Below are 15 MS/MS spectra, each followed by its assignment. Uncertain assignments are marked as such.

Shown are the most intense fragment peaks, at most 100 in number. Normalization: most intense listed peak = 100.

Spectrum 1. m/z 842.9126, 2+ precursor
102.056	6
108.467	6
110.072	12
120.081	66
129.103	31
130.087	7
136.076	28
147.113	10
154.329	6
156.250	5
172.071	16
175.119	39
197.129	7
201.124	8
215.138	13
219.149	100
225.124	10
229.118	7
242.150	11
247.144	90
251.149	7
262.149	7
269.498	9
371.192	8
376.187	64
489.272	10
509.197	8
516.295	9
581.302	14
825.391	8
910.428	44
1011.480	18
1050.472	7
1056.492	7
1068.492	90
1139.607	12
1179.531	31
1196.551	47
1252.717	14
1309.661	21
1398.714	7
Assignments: [(175.119, "y1 +R"), (262.149, "y2 +S"), (581.302, "y5 +ATF"), (910.428, "y8 +GE(me)E"), (1011.480, "y9 +T"), (1068.492, "y10 +G"), (1196.551, "y11 +Q"), (1309.661, "y12 +L"), (247.144, "b2 +FV"), (376.187, "b3 +E"), (489.272, "b4 +L"), (1050.472, "y10-H2O"), (1179.531, "y11-NH3"), (219.149, "a2"), (201.124, "int. VE-CO"), (229.118, "int. VE"), (242.150, "int. LQ"), (371.192, "int. ELQ"), (102.056, "E immonium"), (120.081, "F immonium")]
Best hit: FVELQGTGE(me)EATFSR
Confidence in the match: uncertain, 45%
Other candidates: FVELQGTGEE(me)ATFSR - uncertain, 45%
The doubt is over which residue is modified.
Source protein: Ribonuclease PH (rph, P28619)
Protein's organism: Bacillus subtilis

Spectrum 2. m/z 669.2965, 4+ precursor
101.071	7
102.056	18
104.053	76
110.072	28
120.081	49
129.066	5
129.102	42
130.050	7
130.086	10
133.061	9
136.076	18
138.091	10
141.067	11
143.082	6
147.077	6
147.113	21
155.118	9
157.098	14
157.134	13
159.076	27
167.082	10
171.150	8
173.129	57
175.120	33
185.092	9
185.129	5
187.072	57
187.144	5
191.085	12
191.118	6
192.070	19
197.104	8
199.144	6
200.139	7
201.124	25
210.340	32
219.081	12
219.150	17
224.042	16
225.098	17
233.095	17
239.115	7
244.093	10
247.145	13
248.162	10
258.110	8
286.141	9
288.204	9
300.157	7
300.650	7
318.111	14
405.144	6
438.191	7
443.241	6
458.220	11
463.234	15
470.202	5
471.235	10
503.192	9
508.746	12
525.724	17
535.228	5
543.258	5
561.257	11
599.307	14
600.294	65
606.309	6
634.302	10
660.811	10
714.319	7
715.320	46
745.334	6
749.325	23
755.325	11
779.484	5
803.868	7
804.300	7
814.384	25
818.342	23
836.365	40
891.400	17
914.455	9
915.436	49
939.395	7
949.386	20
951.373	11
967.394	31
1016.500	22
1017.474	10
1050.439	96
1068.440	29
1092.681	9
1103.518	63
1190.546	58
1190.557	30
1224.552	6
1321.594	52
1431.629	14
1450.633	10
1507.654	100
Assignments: no ion series assigned
Best hit: unknown

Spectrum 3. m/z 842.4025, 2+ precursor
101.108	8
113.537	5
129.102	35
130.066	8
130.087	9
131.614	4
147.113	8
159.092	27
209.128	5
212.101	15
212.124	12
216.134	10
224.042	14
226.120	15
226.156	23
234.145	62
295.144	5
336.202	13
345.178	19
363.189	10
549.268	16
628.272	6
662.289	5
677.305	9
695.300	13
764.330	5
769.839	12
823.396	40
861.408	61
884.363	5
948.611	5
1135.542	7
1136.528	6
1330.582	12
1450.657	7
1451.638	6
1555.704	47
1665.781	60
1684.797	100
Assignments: [(147.113, "y1 +K"), (234.145, "y2 +S"), (363.189, "y3 +E"), (549.268, "y4 +W"), (861.408, "y7 +PTN"), (1330.582, "y12"), (1555.704, "y14 +PQ"), (226.156, "b2 +KP"), (823.396, "b8"), (1135.542, "b11 +PTN"), (1450.657, "b13 +WE"), (129.102, "y1-H2O"), (130.087, "y1-NH3"), (216.134, "y2-H2O"), (345.178, "y3-H2O"), (769.839, "y14-NH3++"), (209.128, "b2-NH3"), (336.202, "b3-H2O"), (101.108, "a1"), (226.120, "int. PQ"), (628.272, "int. PTNWE"), (159.092, "W immonium")]
Best hit: KPQEN(-nh3)GSVPTNWESK
Confidence in the match: favoured, 65%
Other candidates: none

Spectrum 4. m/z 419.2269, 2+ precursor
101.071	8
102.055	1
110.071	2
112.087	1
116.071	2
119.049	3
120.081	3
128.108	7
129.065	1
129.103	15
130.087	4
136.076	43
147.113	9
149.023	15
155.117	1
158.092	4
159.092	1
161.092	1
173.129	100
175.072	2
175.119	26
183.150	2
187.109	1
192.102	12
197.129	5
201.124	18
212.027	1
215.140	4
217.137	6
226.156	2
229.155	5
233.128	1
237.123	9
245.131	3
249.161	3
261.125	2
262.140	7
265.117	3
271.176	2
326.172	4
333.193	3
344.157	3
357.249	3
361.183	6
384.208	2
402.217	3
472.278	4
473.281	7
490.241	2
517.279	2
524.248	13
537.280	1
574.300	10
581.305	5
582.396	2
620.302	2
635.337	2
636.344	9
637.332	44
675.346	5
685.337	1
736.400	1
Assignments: no ion series assigned
Best hit: no confident match

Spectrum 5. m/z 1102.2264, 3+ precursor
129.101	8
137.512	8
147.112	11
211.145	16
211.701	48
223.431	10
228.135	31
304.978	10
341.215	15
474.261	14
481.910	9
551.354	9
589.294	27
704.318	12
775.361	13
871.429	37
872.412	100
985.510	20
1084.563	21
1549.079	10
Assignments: [(474.261, "y4"), (589.294, "y5 +D"), (704.318, "y6 +N[+0.9840]"), (775.361, "y7 +A"), (872.412, "y8 +P"), (985.510, "y9 +I"), (1084.563, "y10 +V"), (228.135, "b2 +LN"), (341.215, "b3 +I"), (551.354, "b5 +PI"), (211.145, "int. IP")]
Best hit: LNIPIIGIVDTNC[+71.0371]DPDEIDVVIPAN[+0.9840]DDAIR
Confidence in the match: probable, 90%
Other candidates: none
Source protein: Small ribosomal subunit protein uS2 (rpsB, P21464)
Protein's organism: Bacillus subtilis

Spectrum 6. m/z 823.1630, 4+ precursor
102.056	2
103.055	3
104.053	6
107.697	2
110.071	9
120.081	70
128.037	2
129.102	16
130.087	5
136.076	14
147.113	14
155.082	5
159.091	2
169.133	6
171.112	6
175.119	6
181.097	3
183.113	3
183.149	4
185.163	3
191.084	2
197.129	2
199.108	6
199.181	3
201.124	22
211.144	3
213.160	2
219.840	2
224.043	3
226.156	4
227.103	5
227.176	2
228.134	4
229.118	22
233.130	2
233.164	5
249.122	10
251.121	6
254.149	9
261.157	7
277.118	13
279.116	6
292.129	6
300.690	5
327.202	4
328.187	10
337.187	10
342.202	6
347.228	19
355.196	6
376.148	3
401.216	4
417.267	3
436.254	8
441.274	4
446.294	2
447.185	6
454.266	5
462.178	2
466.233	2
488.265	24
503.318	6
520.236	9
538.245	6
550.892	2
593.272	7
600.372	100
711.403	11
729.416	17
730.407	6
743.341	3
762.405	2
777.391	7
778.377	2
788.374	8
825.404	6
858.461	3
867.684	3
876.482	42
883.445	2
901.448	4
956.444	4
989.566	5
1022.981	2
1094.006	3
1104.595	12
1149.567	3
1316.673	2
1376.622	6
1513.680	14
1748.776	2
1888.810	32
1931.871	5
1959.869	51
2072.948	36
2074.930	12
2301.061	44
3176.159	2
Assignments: [(147.113, "y1 +K"), (347.228, "y3 +TV"), (446.294, "y4 +V"), (503.318, "y5 +G"), (600.372, "y6 +P"), (300.690, "y6++"), (729.416, "y7 +E"), (876.482, "y8 +F"), (989.566, "y9 +L"), (1104.595, "y10 +D"), (417.267, "b3 +RFI"), (1376.622, "b10"), (1513.680, "b11 +H"), (1888.810, "b14 +PYD"), (1959.869, "b15 +A"), (2072.948, "b16 +L"), (2301.061, "b18 +LD"), (129.102, "y1-H2O"), (130.087, "y1-NH3"), (711.403, "y7-H2O"), (858.461, "y8-H2O"), (1931.871, "a15"), (155.082, "int. PG"), (183.113, "int. VT-H2O"), (199.108, "int. EP-CO"), (199.181, "int. LL-CO"), (201.124, "int. VT"), (227.103, "int. EP"), (227.176, "int. LL"), (229.118, "int. LD"), (233.164, "int. FI-CO"), (249.122, "int. FE-CO"), (254.149, "int. PGV"), (261.157, "int. FI"), (277.118, "int. FE"), (292.129, "int. YQ"), (342.202, "int. LLD"), (355.196, "int. PGVT"), (376.148, "int. PYD"), (447.185, "int. PYDA"), (454.266, "int. PGVTV"), (102.056, "E immonium"), (110.071, "H immonium"), (120.081, "F immonium"), (136.076, "Y immonium"), (159.091, "W immonium")]
Best hit: RFITYW(diox)GYQEHPYDALLDLFEPGVTVK
Confidence in the match: favoured, 80%
Other candidates: none

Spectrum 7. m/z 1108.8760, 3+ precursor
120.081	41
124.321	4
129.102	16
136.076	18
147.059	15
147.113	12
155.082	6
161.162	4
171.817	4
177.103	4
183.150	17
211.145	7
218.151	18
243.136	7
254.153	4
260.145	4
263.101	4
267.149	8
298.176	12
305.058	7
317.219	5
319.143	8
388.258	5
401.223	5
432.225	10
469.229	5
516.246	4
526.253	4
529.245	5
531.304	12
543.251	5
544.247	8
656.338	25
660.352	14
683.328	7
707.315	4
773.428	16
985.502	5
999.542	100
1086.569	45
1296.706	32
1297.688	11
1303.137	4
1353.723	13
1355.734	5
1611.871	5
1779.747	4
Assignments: [(147.113, "y1 +K"), (218.151, "y2 +A"), (317.219, "y3 +V"), (388.258, "y4 +A"), (531.304, "y5 +E[+14.0157]"), (660.352, "y6 +E"), (999.542, "y9 +PEI"), (1086.569, "y10 +S"), (1296.706, "y12 +PL"), (1353.723, "y13 +G"), (243.136, "b2 +EL"), (773.428, "b7"), (129.102, "y1-H2O"), (543.251, "b5-H2O"), (544.247, "b5-NH3"), (656.338, "b6-H2O"), (155.082, "int. GP"), (183.150, "int. PL-CO"), (211.145, "int. PL"), (298.176, "int. PLS"), (319.143, "int. GFN"), (432.225, "int. LGFN"), (469.229, "int. PEIE"), (683.328, "int. PEIEE[+14.0157]A"), (120.081, "F immonium"), (136.076, "Y immonium")]
Best hit: ELGFNLVGYGC[+71.0371]TTC[+71.0371]IGNSGPLSPEIEE[+14.0157]AVAK
Confidence in the match: outside chance, 20%
Other candidates: ELGFNLVGYGC[+71.0371]TTC[+71.0371]IGNSGPLSPEIE[+14.0157]EAVAK - outside chance, 20%
The doubt is over which residue is modified.

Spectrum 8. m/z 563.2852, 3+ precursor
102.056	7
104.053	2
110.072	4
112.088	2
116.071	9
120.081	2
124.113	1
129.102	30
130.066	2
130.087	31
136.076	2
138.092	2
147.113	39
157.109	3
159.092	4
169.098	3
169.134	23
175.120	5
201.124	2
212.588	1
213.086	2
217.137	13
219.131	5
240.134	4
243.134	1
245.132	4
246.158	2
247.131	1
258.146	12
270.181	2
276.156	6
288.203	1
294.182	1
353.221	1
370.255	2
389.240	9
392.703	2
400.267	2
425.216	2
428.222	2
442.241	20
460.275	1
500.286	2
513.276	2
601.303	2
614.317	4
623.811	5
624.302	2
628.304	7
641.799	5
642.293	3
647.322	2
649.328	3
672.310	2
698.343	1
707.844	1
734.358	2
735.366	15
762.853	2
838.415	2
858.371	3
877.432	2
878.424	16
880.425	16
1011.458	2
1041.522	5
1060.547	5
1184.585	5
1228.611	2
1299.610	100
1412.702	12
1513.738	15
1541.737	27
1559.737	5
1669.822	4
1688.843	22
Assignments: [(147.113, "y1 +K"), (276.156, "y2 +E"), (389.240, "y3 +L"), (647.322, "y5 +E(me)D"), (1060.547, "y8 +RAW"), (623.811, "y10++ +AD"), (442.241, "b4"), (513.276, "b5 +A"), (628.304, "b6 +D"), (392.703, "b7++ +R"), (428.222, "b8++ +A"), (1041.522, "b9 +W"), (1184.585, "b10 +E(me)"), (1299.610, "b11 +D"), (1412.702, "b12 +L"), (1541.737, "b13 +E"), (129.102, "y1-H2O"), (130.087, "y1-NH3"), (258.146, "y2-H2O"), (130.066, "y2-NH3++"), (1228.611, "y10-H2O"), (672.310, "y11-H2O++"), (1513.738, "y13-H2O"), (425.216, "b4-NH3"), (838.415, "b8-NH3"), (641.799, "b11-NH3++"), (698.343, "b12-NH3++"), (762.853, "b13-NH3++"), (243.134, "int. LE"), (102.056, "E immonium"), (112.088, "R-NH3 immonium"), (159.092, "W immonium")]
Best hit: RAVDADRAWE(me)DLEK
Confidence in the match: favoured, 80%
Other candidates: RAVDADRAWED(me)LEK - outside chance, 10%
The doubt is over which residue is modified.
Source protein: Small ribosomal subunit protein bS1 homolog (ypfD, P38494)
Protein's organism: Bacillus subtilis

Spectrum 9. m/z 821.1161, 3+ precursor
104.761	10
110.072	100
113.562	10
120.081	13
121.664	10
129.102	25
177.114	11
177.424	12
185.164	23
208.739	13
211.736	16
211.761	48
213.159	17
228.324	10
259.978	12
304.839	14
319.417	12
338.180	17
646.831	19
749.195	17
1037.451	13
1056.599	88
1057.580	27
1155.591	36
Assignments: [(1056.599, "y10"), (213.159, "b2 +IV"), (1155.591, "b10"), (646.831, "b11++ +H"), (129.102, "y1-H2O"), (185.164, "a2"), (110.072, "H immonium")]
Best hit: IVVNN(deam)REISEHIPSAALIEDIK
Confidence in the match: outside chance, 35%
Other candidates: IVVN(deam)NREISEHIPSAALIEDIK - outside chance, 25%

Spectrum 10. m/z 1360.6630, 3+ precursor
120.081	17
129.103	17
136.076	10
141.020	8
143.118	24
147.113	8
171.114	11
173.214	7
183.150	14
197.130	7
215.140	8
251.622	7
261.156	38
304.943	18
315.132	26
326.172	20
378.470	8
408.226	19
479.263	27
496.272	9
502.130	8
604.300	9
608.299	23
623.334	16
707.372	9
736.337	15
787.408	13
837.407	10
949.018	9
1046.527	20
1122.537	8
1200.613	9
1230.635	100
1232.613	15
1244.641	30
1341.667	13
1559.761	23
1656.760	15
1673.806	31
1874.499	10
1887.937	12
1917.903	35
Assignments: [(147.113, "y1 +K"), (261.156, "y2 +N"), (408.226, "y3 +F"), (479.263, "y4 +A"), (608.299, "y5 +E"), (707.372, "y6 +V"), (1230.635, "y11"), (1559.761, "y14 +GE(me)E"), (1673.806, "y15 +N"), (837.407, "y15++"), (1887.937, "y17 +TL"), (171.114, "b2 +GL"), (496.272, "b5 +EPV"), (1122.537, "b10"), (129.103, "y1-H2O"), (1341.667, "y12-H2O"), (1656.760, "y15-NH3"), (143.118, "a2"), (197.130, "int. PV"), (215.140, "int. TL"), (315.132, "int. AEN"), (326.172, "int. EPV"), (120.081, "F immonium"), (136.076, "Y immonium")]
Best hit: GLEPVEPREDYGIAENFLYTLNGE(me)EPSPIEVEAFNK
Confidence in the match: outside chance, 25%
Other candidates: GLEPVEPREDYGIAENFLYTLNGEE(me)PSPIEVEAFNK - outside chance, 10%
The doubt is over which residue is modified.

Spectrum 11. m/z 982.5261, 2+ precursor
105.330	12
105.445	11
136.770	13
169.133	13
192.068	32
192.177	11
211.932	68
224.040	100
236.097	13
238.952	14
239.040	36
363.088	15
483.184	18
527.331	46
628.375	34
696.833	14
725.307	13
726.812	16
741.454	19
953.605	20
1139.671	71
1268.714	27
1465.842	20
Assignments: [(527.331, "y4"), (628.375, "y5 +T"), (741.454, "y6 +L"), (953.605, "y8 +VI"), (1139.671, "y10 +GE"), (1268.714, "y11 +E"), (483.184, "b5-NH3")]
Best hit: QADQGPVEGEVILTPIQR(me)
Confidence in the match: outside chance, 35%
Other candidates: none

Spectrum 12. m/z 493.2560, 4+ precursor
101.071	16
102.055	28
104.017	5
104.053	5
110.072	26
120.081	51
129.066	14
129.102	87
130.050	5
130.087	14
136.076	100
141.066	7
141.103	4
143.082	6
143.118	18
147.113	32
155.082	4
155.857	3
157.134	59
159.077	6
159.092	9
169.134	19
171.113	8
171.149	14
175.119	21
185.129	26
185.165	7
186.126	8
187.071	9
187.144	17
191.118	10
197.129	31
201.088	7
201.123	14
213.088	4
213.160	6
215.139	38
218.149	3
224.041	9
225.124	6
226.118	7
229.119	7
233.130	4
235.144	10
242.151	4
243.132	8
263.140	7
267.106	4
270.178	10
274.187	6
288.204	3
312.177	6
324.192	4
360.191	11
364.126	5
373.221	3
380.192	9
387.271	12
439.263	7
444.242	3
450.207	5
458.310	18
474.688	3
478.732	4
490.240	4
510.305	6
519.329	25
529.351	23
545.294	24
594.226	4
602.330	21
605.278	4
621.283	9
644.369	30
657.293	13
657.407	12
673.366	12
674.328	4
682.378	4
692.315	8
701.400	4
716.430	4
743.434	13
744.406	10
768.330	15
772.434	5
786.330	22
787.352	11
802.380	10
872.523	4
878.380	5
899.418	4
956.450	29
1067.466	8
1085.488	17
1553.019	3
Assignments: [(147.113, "y1 +K"), (657.293, "y5"), (786.330, "y6 +E"), (899.418, "y7 +L"), (956.450, "y8 +G"), (478.732, "y8++"), (1085.488, "y9 +E"), (185.129, "b2 +LA"), (242.151, "b3 +G"), (129.102, "y1-H2O"), (130.087, "y1-NH3"), (768.330, "y6-H2O"), (1067.466, "y9-H2O"), (157.134, "a2"), (360.191, "int. PVY"), (364.126, "int. EN(-nh3)H"), (102.055, "E immonium"), (110.072, "H immonium"), (120.081, "F immonium"), (136.076, "Y immonium")]
Best hit: LAGGKPVYVEGLEEN(-nh3)HFK
Confidence in the match: outside chance, 35%
Other candidates: none

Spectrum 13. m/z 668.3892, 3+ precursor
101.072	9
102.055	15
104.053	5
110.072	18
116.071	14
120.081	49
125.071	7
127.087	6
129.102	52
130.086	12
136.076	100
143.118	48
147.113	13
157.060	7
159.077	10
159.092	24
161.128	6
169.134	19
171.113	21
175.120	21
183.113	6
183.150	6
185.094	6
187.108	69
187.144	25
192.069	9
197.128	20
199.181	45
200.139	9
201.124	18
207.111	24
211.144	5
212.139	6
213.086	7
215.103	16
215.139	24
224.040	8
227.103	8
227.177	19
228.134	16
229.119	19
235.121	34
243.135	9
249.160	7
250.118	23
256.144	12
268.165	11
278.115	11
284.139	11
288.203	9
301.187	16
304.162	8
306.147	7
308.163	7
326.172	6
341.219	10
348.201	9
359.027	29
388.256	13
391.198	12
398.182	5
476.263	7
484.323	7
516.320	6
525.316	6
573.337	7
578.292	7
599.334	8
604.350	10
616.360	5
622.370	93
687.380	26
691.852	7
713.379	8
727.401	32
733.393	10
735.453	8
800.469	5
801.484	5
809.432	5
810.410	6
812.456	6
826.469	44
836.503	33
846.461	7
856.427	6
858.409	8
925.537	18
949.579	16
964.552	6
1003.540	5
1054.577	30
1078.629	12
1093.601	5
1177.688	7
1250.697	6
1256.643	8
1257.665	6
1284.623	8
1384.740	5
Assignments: no ion series assigned
Best hit: unassigned

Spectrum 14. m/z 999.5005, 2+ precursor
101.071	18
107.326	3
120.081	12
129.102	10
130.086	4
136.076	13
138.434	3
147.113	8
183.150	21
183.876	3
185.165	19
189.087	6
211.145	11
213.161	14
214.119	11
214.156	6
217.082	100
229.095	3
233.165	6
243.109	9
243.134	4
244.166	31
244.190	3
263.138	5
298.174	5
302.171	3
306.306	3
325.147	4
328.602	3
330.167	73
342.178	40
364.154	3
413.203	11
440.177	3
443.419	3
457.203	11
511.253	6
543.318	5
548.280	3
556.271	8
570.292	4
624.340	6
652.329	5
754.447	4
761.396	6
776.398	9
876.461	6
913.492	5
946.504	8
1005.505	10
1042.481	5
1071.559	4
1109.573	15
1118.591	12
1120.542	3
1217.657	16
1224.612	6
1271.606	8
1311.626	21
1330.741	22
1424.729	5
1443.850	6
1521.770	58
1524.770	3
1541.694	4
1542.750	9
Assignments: [(147.113, "y1 +K"), (776.398, "y6"), (946.504, "y8 +GL"), (1109.573, "y9 +Y"), (1224.612, "y10 +D"), (1311.626, "y11 +S"), (1424.729, "y12 +L"), (1521.770, "y13 +P"), (761.396, "y13++"), (217.082, "b2 +SE"), (330.167, "b3 +L"), (129.102, "y1-H2O"), (130.086, "y1-NH3"), (556.271, "b5-H2O"), (189.087, "a2"), (302.171, "a3"), (183.150, "int. PL-CO"), (211.145, "int. PL"), (243.134, "int. EL"), (298.174, "int. PLS"), (413.203, "int. PLSD"), (120.081, "F immonium"), (136.076, "Y immonium")]
Best hit: SELFPLSDYGLTE(me)E(me)EIK
Confidence in the match: outside chance, 30%
Other candidates: SELFPLSDYGLTE(me)EE(me)IK - outside chance, 30%; SELFPLSDYGLTEE(me)E(me)IK - outside chance, 30%
The doubt is over which residue is modified.
Source protein: 2-oxoglutarate dehydrogenase E1 component (odhA, P23129)
Protein's organism: Bacillus subtilis

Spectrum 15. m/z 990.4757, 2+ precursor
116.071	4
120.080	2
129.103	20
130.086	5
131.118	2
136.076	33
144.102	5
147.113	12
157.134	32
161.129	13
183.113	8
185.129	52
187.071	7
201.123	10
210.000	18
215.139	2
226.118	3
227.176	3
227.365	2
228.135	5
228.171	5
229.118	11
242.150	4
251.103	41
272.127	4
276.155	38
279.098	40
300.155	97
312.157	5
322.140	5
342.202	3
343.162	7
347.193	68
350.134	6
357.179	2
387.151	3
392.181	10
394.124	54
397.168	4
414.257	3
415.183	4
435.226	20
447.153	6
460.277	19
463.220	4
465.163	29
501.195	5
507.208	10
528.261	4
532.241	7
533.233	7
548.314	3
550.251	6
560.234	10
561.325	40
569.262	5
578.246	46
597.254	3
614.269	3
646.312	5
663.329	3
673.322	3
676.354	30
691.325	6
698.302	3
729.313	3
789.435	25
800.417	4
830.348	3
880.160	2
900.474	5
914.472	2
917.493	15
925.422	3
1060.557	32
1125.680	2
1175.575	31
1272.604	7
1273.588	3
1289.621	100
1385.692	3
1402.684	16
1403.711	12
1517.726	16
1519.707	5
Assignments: no ion series assigned
Best hit: no peptide assigned

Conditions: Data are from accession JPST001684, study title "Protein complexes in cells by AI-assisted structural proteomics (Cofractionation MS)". Derived from Bacillus subtilis subsp. subtilis str. 168. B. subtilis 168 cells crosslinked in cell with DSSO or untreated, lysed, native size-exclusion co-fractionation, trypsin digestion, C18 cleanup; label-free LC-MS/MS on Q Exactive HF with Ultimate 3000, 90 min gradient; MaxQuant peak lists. Peptides were produced with trypsin as the protease.